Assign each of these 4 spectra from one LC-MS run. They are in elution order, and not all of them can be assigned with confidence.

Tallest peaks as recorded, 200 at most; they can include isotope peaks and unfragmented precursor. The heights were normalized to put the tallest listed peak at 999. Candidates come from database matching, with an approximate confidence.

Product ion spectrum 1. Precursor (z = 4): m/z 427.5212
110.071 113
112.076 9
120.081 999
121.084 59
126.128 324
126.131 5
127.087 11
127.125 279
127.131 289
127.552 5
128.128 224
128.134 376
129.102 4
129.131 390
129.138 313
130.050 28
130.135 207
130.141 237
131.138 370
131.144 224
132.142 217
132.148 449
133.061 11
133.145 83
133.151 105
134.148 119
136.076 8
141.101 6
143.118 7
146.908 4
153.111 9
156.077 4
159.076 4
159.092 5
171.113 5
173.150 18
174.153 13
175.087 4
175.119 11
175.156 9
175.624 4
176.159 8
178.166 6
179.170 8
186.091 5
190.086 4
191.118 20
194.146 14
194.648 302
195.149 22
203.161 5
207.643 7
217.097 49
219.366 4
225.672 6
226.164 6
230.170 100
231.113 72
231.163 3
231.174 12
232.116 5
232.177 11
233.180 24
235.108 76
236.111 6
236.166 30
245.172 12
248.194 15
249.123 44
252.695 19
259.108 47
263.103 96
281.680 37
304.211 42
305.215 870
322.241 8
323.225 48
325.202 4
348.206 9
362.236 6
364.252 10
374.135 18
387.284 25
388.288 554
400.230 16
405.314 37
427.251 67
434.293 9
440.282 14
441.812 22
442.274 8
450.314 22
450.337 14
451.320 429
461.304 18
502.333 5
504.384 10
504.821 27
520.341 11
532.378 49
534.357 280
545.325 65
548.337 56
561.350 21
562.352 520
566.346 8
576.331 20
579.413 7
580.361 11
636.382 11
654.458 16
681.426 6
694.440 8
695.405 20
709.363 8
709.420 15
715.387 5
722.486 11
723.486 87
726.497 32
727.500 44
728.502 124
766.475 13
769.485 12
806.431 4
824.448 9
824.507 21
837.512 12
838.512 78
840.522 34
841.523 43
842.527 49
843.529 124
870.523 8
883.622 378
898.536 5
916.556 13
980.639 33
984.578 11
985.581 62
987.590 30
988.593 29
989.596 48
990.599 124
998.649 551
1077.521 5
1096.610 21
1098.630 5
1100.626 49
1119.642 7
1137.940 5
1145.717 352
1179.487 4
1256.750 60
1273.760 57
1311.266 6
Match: [TMTpro]-TVGFDK[TMTpro]K[TMTpro]
Confidence in the match: highly likely
Cleavage: one end was not made by the enzyme
Peak labels: y1 (451.320), y1(2+) (226.164), y2 (883.622), y3 (998.649), y4 (1145.717), b3 (562.352), b4 (709.420), b5 (824.448), b6 (1256.750), y1-17 (434.293), y3-18 (980.639), b5-18 (806.431), a3 (534.357), a4 (681.426), int(FD-28) (235.108), int(FD) (263.103), int(DK[TMTpro]-28) (520.341), int(DK[TMTpro]) (548.337), int(FDK[TMTpro]) (695.405), Imm-F (120.081), cleaved tag (305.215), reporter ion (126.128), reporter ion (126.131), reporter ion (127.125), reporter ion (127.131), reporter ion (128.128), reporter ion (128.134), reporter ion (129.131), reporter ion (129.138), reporter ion (130.135), reporter ion (130.141), reporter ion (131.138), reporter ion (131.144), reporter ion (132.142), reporter ion (132.148), reporter ion (133.145), reporter ion (133.151), reporter ion (134.148), Imm-F 13C (121.084), int(FD-28) 13C (236.111)

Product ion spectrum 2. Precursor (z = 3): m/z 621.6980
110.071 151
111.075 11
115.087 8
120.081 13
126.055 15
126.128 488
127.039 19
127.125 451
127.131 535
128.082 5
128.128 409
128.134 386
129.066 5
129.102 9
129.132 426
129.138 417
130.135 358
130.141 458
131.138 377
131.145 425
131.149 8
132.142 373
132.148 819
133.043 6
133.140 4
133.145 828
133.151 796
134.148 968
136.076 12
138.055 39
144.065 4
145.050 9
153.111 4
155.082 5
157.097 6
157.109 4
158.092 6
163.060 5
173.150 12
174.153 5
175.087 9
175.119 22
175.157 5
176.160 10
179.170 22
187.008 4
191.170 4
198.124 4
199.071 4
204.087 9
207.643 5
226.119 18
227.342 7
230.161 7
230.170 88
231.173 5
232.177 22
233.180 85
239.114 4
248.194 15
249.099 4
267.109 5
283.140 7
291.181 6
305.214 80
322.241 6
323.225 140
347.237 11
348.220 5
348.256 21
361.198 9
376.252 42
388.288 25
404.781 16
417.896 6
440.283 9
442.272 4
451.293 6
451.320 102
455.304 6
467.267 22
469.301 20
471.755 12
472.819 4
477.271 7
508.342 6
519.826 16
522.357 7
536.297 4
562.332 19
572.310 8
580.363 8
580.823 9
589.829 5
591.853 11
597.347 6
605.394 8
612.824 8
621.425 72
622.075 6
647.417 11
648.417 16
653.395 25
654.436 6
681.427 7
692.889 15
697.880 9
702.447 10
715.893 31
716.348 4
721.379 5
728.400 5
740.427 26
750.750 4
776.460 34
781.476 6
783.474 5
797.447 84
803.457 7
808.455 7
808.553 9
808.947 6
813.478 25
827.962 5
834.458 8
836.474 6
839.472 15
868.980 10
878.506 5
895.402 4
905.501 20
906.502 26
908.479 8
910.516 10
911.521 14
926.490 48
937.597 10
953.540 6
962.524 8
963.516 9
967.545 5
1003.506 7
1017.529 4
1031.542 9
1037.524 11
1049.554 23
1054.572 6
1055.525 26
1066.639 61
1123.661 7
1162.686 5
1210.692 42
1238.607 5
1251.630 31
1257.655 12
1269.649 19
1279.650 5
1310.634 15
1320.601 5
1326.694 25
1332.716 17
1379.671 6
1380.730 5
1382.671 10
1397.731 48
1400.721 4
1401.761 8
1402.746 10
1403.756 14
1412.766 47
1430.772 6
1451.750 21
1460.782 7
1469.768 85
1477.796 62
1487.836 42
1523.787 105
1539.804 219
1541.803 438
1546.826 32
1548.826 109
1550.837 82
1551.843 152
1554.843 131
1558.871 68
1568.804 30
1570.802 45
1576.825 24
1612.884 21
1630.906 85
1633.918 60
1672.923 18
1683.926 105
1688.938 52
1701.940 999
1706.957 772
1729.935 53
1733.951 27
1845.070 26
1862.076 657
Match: [TMTpro]-AK[TMTpro]EEGSW[Oxidation]K[TMTpro]
Confidence in the match: about even
Peak labels: y1 (451.320), y2 (653.395), y3 (740.427), y4 (797.447), y5 (926.490), y6 (1055.525), y7 (1487.836), b1 (376.252), b2 (808.553), b2(2+) (404.781), b3 (937.597), b3(2+) (469.301), b4 (1066.639), b5 (1123.661), b5(2+) (562.332), b6 (1210.692), b7 (1412.766), y5-18 (908.479), y6-18 (1037.524), b7-18(2+) (697.880), a1 (348.256), cleaved tag (305.214), reporter ion (126.128), reporter ion (127.125), reporter ion (127.131), reporter ion (128.128), reporter ion (128.134), reporter ion (129.132), reporter ion (129.138), reporter ion (130.135), reporter ion (130.141), reporter ion (131.138), reporter ion (131.145), reporter ion (131.149), reporter ion (132.142), reporter ion (132.148), reporter ion (133.140), reporter ion (133.145), reporter ion (133.151), reporter ion (134.148)

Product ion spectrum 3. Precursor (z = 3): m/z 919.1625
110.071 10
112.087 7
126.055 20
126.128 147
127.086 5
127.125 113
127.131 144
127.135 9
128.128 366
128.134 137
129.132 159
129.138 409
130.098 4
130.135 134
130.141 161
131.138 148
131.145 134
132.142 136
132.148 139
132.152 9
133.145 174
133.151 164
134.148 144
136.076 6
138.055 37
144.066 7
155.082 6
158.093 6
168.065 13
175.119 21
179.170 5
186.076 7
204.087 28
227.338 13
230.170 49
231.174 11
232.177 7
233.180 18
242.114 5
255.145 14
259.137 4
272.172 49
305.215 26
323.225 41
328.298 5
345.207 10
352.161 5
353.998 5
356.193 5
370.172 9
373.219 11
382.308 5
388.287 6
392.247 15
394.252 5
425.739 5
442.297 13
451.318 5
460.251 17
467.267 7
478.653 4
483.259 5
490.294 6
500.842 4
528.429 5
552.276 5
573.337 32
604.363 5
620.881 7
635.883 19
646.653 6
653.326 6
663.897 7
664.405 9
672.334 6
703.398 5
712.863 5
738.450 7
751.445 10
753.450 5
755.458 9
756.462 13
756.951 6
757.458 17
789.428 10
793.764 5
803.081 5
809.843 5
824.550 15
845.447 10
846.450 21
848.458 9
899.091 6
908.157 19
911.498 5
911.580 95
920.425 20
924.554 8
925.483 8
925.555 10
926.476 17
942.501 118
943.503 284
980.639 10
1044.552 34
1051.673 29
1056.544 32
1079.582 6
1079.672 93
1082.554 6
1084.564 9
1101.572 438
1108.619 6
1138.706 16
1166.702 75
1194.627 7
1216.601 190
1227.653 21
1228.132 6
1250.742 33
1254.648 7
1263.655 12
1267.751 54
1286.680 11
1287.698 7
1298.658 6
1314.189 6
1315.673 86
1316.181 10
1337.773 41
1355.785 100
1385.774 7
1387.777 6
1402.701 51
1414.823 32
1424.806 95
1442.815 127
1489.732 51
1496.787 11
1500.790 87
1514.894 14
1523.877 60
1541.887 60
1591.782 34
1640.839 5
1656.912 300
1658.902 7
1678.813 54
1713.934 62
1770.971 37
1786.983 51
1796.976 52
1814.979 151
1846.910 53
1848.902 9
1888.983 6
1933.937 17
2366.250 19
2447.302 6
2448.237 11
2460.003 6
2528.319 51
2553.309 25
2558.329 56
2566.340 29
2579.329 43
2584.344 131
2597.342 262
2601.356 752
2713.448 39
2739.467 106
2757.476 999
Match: [TMTpro]-SK[TMTpro]SPASTSSVN[Deamidated]GTPGSQLSTPR
Confidence in the match: about even
Peak labels: y1 (175.119), y2 (272.172), y3 (373.219), y4 (460.251), y5 (573.337), y8 (845.447), y9 (942.501), b1 (392.247), b2 (824.550), b3 (911.580), b5 (1079.672), b6 (1166.702), b7 (1267.751), y1-17 (158.093), y2-17 (255.145), y3-17 (356.193), y9-17 (925.483), y11-18 (1082.554), b12-17(2+) (848.458), b19-17 (2366.250), a5 (1051.673), a6 (1138.706), Imm-R-17 (112.087), cleaved tag (305.215), reporter ion (126.128), reporter ion (127.125), reporter ion (127.131), reporter ion (127.135), reporter ion (128.128), reporter ion (128.134), reporter ion (129.132), reporter ion (129.138), reporter ion (130.135), reporter ion (130.141), reporter ion (131.138), reporter ion (131.145), reporter ion (132.142), reporter ion (132.148), reporter ion (132.152), reporter ion (133.145), reporter ion (133.151), reporter ion (134.148)

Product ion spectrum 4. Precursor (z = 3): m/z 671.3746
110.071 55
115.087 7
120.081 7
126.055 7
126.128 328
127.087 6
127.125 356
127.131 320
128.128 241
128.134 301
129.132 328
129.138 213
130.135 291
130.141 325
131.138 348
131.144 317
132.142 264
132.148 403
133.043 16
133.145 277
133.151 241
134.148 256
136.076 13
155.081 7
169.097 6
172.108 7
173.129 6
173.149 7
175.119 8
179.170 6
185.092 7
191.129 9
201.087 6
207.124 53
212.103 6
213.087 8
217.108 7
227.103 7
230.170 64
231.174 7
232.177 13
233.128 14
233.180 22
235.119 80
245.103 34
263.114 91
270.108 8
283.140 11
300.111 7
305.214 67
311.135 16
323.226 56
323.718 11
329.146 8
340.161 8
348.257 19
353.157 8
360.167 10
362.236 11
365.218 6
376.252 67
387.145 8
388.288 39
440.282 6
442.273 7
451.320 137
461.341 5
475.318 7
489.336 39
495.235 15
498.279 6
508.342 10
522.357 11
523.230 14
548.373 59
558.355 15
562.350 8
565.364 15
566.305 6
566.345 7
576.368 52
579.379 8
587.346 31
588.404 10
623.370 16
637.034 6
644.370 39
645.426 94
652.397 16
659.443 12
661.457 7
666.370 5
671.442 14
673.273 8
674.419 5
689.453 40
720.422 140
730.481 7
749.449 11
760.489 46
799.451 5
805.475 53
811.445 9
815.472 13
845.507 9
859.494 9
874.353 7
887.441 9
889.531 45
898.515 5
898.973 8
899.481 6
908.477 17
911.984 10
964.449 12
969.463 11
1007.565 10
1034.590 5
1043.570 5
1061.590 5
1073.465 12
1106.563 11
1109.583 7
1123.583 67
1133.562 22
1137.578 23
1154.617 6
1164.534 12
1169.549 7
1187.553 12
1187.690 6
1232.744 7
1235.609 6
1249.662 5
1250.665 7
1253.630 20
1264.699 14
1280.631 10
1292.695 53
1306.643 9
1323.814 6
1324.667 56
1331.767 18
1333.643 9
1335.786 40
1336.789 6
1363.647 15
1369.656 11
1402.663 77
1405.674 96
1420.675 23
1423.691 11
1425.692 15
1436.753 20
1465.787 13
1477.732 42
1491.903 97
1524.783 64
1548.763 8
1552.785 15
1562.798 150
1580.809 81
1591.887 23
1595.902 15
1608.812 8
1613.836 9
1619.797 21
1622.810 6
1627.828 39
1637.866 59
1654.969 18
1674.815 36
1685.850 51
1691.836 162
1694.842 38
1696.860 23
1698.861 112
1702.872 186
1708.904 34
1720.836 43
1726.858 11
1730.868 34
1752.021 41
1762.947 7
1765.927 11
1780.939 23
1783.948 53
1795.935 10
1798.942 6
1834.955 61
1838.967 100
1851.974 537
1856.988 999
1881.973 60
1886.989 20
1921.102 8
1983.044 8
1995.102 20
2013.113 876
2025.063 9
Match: [TMTpro]-ALSIAESC[Carbamidomethyl]RPGDK[TMTpro]
Confidence in the match: highly likely
From protein: Succinate dehydrogenase [ubiquinone] flavoprotein subunit, mitochondrial (Sdha, Q920L2)
Cleavage: one end was not made by the enzyme
Peak labels: y1 (451.320), y2 (566.345), y3 (623.370), y4 (720.422), y7 (1123.583), y10 (1436.753), b1 (376.252), b2 (489.336), b3 (576.368), b4 (689.453), b5 (760.489), b6 (889.531), b9 (1292.695), y5-17 (859.494), y7-17 (1106.563), y8-17 (1235.609), y9-17 (1306.643), b3-18 (558.355), a1 (348.257), a2 (461.341), a3 (548.373), a4 (661.457), a9 (1264.699), Imm-C(cam) (133.043), cleaved tag (305.214), reporter ion (126.128), reporter ion (127.125), reporter ion (127.131), reporter ion (128.128), reporter ion (128.134), reporter ion (129.132), reporter ion (129.138), reporter ion (130.135), reporter ion (130.141), reporter ion (131.138), reporter ion (131.144), reporter ion (132.142), reporter ion (132.148), reporter ion (133.145), reporter ion (133.151), reporter ion (134.148)

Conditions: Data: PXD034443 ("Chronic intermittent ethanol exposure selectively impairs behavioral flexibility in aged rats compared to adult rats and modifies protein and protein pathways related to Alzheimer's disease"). Material from Rattus norvegicus was analysed. Experimental condition: material: hippocampus; time: young adult (8 weeks old at start); tmt mix: ethanol gavage and water gavage rats; fraction: 6. The peptides result from digestion with trypsin. Run on Q Exactive HF.